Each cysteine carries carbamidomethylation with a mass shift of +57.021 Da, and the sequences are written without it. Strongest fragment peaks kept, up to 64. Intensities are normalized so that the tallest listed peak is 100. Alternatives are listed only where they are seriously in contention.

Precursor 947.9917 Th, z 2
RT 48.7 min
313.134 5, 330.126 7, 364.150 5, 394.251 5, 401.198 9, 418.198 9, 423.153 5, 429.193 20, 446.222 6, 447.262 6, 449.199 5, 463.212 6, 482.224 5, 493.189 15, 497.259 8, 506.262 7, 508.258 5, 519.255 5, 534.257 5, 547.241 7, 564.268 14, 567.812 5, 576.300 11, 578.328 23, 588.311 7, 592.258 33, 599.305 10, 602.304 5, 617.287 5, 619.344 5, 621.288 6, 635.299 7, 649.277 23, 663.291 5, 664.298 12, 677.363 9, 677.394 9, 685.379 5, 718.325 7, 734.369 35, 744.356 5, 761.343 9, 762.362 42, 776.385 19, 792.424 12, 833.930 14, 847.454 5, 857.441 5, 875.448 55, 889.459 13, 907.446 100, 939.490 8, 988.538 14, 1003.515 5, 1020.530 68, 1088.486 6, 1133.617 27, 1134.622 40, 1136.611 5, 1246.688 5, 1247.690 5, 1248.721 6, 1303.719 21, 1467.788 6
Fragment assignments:
ion	m/z
y5	578.328
y6	677.394
y7	792.424
y8	907.446
y9	1020.530
y10	1133.617
y11	1246.688
y12	1303.719
y15(2+)	833.930
b4	429.193
b5	592.258
b6	649.277
b7	762.362
b8	875.448
b9	988.538
y4-NH3	447.262
y9-NH3	1003.515
y16-H2O(2+)	889.459
b7-H2O	744.356
b8-H2O	857.441
a4	401.198
a6	621.288
a7	734.369
a8	847.454
int EAE	330.126
int AEY	364.150
int EYGL	463.212
int EAEY	493.189
y11 13C	1247.690
Hits:
1. VEAEYGLLIN[Deamidated]DVNAFVK [very strong]
Theoretical neutral mass: 1893.9724 Da
Backbone bonds with an ion: 10 of 16
Protein match: Major capsid protein (14, Q9B0A7)
Location: 284-300
Organism: Mycobacterium phage
Neutral mass: 1893.969 Da
Residues the ladder does not order: V1-E2, A3-E4, N13-K17

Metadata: Sample organism: Mycobacterium phage Bxb1. Conditions of this sample: material: purified phage particles; extract: SDS lysate, S-trap tryptic digest. Proteolysis was carried out with trypsin. Mass spectrometer used: timsTOF Pro 2.